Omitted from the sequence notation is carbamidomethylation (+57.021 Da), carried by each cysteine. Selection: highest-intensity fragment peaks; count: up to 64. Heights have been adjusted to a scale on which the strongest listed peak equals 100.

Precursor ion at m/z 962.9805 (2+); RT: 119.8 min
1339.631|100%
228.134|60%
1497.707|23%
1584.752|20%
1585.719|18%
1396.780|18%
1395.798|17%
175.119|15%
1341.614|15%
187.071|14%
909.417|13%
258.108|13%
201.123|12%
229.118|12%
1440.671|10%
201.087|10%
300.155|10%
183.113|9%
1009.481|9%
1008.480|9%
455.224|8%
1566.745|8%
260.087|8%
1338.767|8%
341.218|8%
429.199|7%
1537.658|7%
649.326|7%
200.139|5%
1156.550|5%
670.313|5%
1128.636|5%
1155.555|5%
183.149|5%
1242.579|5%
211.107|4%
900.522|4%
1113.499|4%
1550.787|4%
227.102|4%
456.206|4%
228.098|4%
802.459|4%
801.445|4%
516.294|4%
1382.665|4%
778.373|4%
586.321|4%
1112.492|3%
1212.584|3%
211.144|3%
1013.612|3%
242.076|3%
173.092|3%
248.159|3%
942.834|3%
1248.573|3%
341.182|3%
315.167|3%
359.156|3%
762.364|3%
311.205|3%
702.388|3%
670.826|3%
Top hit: LNISGTPSFVMETEMLR
Reliability: very high
Mods: none | Calculated monoisotopic mass: 1923.9434 Da | Explained intensity: 57% | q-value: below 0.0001 | Precursor neutral mass: 1923.946 Da | Order not fixed by the main ion series: L1-N2, T13-L16
Peaks accounted for: 175.119 y1, 649.326 y5, 778.373 y6, 909.417 y7, 1008.480 y8, 1155.555 y9, 1242.579 y10, 1339.631 y11, 670.313 y11 2+, 1440.671 y12, 1497.707 y13, 1584.752 y14, 228.134 b2, 341.218 b3, 586.321 b6, 1566.745 y14-H2O, 211.107 b2-NH3, 200.139 a2, 183.113 internal-IS-H2O, 201.123 internal-IS, 315.167 internal-NIS, 1009.481 y8 isotope, 1156.550 y9 isotope

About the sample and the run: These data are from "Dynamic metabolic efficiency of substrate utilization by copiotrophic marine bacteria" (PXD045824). The study's record names Alteromonas macleodii and Ruegeria pomeroyi DSS-3. The sample: strain: DSS-3; material: cells; medium: acetate. The proteins underwent trypsin digestion. The instrument used was Orbitrap Fusion.